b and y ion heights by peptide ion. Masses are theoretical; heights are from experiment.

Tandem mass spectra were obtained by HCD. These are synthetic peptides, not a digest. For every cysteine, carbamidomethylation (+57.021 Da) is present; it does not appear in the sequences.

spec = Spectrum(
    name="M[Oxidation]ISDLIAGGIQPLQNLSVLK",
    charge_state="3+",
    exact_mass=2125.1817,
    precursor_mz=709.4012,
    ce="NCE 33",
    mz=[147.113, 260.197, 261.127, 359.265, 446.297, 463.186, 506.314, 559.381, 576.270, 673.424, 689.354, 760.391, 801.483, 874.434, 914.567, 987.518, 1011.620, 1139.678],
    h=[157, 94, 171, 50, 126, 152, 150, 57, 227, 128, 101, 44, 180, 259, 113, 53, 999, 71],
    ann=["y1+", "y2+", "b2+", "y3+", "y4+", "b4+", "y9++", "y5+", "b5+", "y6+", "b6+", "b7+", "y7+", "b9+", "y8+", "b10+", "y9+", "y10+"]
)

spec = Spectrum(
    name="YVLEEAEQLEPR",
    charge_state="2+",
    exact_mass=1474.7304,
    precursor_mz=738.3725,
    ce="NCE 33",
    mz=[175.119, 263.139, 272.172, 376.223, 401.214, 514.298, 642.357, 771.400, 842.437, 971.479, 1100.522, 1213.606],
    h=[677, 630, 678, 103, 124, 101, 209, 292, 414, 619, 711, 999],
    ann=["y1+", "b2+", "y2+", "b3+", "y3+", "y4+", "y5+", "y6+", "y7+", "y8+", "y9+", "y10+"]
)

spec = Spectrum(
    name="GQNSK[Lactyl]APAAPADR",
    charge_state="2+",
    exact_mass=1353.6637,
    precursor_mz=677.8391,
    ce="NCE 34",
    mz=[175.119, 186.087, 290.146, 300.130, 349.185, 361.183, 387.162, 458.236, 528.278, 529.273, 587.278, 600.310, 658.315, 697.363, 755.368, 768.400, 826.405, 897.442, 968.516, 1055.548, 1065.532, 1169.591],
    h=[140, 133, 7, 32, 23, 7, 42, 254, 15, 65, 19, 38, 25, 999, 3, 496, 8, 11, 161, 160, 4, 106],
    ann=["y1+", "b2+", "y2+", "b3+", "y7++", "y3+", "b4+", "y4+", "y10++", "y5+", "b5+", "y6+", "b6+", "y7+", "b7+", "y8+", "b8+", "b9+", "y9+", "y10+", "b11+", "y11+"]
)

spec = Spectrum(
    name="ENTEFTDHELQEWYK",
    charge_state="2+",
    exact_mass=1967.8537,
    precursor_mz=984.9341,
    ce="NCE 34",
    mz=[147.113, 244.093, 310.176, 345.140, 474.183, 496.255, 566.775, 625.298, 672.789, 674.812, 748.346, 753.357, 863.391, 866.441, 974.385, 995.483, 1103.428, 1132.542, 1216.512, 1247.569, 1344.570, 1348.617, 1473.613, 1495.685, 1624.728, 1659.692],
    h=[603, 472, 999, 245, 107, 409, 54, 200, 43, 65, 81, 183, 51, 333, 183, 209, 265, 407, 258, 219, 188, 323, 338, 231, 67, 51],
    ann=["y1+", "b2+", "y2+", "b3+", "b4+", "y3+", "y8++", "y4+", "b11++", "y10++", "y11++", "y5+", "y13++", "y6+", "b8+", "y7+", "b9+", "y8+", "b10+", "y9+", "b11+", "y10+", "b12+", "y11+", "y12+", "b13+"]
)

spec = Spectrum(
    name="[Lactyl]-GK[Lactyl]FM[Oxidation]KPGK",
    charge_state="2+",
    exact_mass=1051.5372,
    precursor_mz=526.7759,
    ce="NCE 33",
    mz=[130.050, 147.113, 204.134, 301.187, 330.166, 362.197, 429.282, 462.255, 477.234, 576.317, 624.270, 723.386, 923.502],
    h=[65, 208, 164, 999, 944, 105, 382, 207, 604, 327, 44, 795, 37],
    ann=["b1+", "y1+", "y2+", "y3+", "b2+", "y6++", "y4+", "y7++", "b3+", "y5+", "b4+", "y6+", "y7+"]
)